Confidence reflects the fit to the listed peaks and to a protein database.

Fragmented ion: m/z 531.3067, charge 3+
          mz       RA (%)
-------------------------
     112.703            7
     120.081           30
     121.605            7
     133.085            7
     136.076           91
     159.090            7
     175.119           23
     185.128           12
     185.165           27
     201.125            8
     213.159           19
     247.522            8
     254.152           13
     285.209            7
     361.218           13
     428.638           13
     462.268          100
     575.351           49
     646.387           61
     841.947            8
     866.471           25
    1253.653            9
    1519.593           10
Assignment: VLLSALEGYAITSVR (0.99)
Calculated mass: 1590.8981 Da | Mass error: +0.1 ppm | Bonds covered: 7 of 14 | Protein: DNA-directed RNA polymerase subunit alpha (rpoA, A0A1J7BX58) | Residues: 44-58 | Organism: Flavobacterium johnsoniae
Peaks accounted for:
- imm Y, 136.08
- y1, 175.12
- int(AL), 185.13
- a2, 185.17
- int(LS), 201.13
- b2, 213.16
- y3, 361.22
- y4, 462.27
- y5, 575.35
- y6, 646.39
- y8, 866.47

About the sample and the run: The sample under study is from Flavobacterium johnsoniae. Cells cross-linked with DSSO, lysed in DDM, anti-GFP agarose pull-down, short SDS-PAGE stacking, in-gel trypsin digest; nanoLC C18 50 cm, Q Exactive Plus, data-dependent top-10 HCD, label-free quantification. Conditions of this sample: strain: CJ1827 (streptomycin-resistant derivative of ATCC 17061); material: cell lysate; medium: Casitone Yeast Extract (CYE); extract: anti-GFP co-immunoprecipitation after DSSO cross-linking. The peptides result from digestion with trypsin. The mass spectrometer used for acquisition was Q Exactive Plus. The peak lists were processed by MaxQuant, which moves fragments of known charge to their 1+ m/z.